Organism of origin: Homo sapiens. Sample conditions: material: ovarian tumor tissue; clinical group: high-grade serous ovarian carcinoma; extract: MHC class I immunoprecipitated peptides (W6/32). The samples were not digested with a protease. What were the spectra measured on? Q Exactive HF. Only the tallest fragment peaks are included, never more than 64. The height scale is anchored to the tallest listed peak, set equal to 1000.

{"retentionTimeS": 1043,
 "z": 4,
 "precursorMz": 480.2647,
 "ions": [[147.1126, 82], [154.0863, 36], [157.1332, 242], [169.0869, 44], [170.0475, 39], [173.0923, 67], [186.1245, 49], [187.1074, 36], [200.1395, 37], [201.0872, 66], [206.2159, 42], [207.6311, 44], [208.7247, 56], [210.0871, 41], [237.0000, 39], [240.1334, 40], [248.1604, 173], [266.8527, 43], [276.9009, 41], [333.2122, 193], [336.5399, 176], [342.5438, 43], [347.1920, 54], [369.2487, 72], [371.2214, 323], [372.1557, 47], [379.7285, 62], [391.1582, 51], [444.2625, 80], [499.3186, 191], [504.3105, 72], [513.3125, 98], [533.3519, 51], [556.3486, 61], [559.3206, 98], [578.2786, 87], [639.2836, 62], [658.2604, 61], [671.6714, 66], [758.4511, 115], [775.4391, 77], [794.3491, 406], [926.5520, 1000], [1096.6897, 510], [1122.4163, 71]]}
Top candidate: TRRIVDGKVVSETNDTK
P(correct): 0.99
Alternative assignments: none
Modifications: none
Calculated mass: 1917.0280 Da
Precursor error: +0.9 ppm
Intensity explained: 46%
Backbone bonds with an ion: 8 of 16
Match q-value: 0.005
Organism: Homo sapiens
Residues the ladder does not order: T1-R3, I4-D6, G7-K8, S11-E12, T13-D15
What each peak is: 147.1126 is y1 | 173.0923 is y3-H2O++ | 186.1245 is int GK | 187.1074 is int VS | 207.6311 is b3++ | 248.1604 is y2 | 342.5438 is b9+++ | 371.2214 is b6++ | 504.3105 is b9-H2O++ | 513.3125 is b9++ | 578.2786 is y5 | 794.3491 is y7 | 926.5520 is b8